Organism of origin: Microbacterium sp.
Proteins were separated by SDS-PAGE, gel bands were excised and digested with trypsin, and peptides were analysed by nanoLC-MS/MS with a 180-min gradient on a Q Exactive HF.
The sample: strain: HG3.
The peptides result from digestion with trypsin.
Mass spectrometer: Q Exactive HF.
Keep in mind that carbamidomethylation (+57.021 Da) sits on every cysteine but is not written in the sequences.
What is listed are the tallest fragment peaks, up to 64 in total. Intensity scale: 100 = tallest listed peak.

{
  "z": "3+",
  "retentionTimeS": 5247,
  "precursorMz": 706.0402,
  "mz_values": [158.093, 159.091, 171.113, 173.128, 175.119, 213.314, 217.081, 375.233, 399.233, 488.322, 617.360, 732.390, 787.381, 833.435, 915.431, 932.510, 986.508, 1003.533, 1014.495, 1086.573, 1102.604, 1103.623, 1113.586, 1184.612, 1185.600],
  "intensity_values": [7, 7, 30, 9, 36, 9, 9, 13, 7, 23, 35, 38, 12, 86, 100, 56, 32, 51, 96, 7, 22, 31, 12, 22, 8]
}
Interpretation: RLEWSDAGVVAVTDELTVR
Match probability: 0.99
Molecular formula: C92H150N26O31 | Backbone bonds with an ion: 12 of 18 | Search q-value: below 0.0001 | Stretches of unproven order: R1-E3, W4-D6, A7-G8, T17-V18
Ions assigned:
| m/z | ion |
|---|---|
| 158.093 | y1-NH3+ |
| 159.091 | imm. W |
| 171.113 | internal VA |
| 175.119 | y1+ |
| 217.081 | internal TD |
| 375.233 | y3+ |
| 399.233 | b3+ |
| 488.322 | y4+ |
| 617.360 | y5+ |
| 732.390 | y6+ |
| 787.381 | b6+ |
| 833.435 | y7+ |
| 915.431 | b8+ |
| 932.510 | y8+ |
| 986.508 | y9-NH3+ |
| 1003.533 | y9+ |
| 1014.495 | b9+ |
| 1102.604 | y10+ |
| 1113.586 | b10+ |
| 1184.612 | b11+ |